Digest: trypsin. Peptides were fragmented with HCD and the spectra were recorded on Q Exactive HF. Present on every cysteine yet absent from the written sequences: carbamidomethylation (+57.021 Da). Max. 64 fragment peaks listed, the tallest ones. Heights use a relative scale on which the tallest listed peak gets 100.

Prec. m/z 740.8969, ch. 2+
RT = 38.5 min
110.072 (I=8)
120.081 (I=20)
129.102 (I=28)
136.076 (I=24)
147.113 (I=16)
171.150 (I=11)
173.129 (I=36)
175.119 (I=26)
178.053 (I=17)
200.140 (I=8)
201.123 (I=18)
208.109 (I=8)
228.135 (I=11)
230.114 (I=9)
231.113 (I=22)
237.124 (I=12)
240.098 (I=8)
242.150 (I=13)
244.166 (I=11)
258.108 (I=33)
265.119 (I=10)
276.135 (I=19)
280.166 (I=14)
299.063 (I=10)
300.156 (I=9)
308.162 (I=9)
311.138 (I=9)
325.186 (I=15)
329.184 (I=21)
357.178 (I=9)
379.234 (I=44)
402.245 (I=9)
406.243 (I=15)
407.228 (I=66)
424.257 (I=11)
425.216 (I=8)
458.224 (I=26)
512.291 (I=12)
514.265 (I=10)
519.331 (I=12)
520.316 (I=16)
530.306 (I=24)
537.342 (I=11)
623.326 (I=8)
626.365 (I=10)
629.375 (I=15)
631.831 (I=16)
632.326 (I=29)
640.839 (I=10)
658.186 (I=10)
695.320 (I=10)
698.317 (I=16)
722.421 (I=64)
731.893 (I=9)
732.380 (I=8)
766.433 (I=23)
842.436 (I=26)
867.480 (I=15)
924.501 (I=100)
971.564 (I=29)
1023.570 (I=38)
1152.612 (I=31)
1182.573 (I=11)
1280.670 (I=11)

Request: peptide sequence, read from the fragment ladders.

Converting the precursor at m/z 740.8969 (2+) to neutral mass gives 1479.779 Da.

y series (read from the C-terminus; start 19.018, water plus a proton):
y1 175.119: +156.101 = R
y3 402.245: +227.126 = a gap that fits A + R, or L/I + N, or Q + V (order open)
y4 530.306: +128.061 = Q
y5 629.375: +99.069 = V
y6 766.433: +137.058 = H
y7 867.480: +101.047 = T
y8 924.501: +57.021 = G
y9 1023.570: +99.069 = V
y10 1152.612: +129.042 = E
y11 1280.670: +128.058 = Q
Gap from the last y ion to MH+: 200.12 = a gap that fits L/I + S, or T + V (order open)

In the b series, reading runs from the N-terminus and begins at a proton (1.007):
b2 201.123: +200.116 = a gap that fits L/I + S, or T + V (order open)
b3 329.184: +128.061 = Q
b4 458.224: +129.040 = E

Partial sequence: [200.116 Da]QEVGTHVQ[227.126 Da]R.

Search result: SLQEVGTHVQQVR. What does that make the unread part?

Gap 200.116 -> SL (200.116)
Gap 227.126 -> QV (227.127)
Total: 1479.779 Da calculated, 1479.779 Da from the precursor.

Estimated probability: 0.99
Explained peaks:
m/z 924.501: y_8
m/z 1023.570: y_9
m/z 173.129: a_2
m/z 1152.612: y_10
m/z 632.326: y_11-NH3++
m/z 458.224: b_4
m/z 175.119: y_1
m/z 530.306: y_4
m/z 766.433: y_6
m/z 329.184: b_3
m/z 201.123: b_2
m/z 631.831: y_11-H2O++
m/z 629.375: y_5
m/z 867.480: y_7
m/z 512.291: y_9++
m/z 1280.670: y_11
m/z 640.839: y_11++
m/z 357.178: QEV internal
m/z 402.245: y_3
m/z 731.893: precursor-H2O++
m/z 732.380: precursor-NH3++
m/z 110.072: imm(H)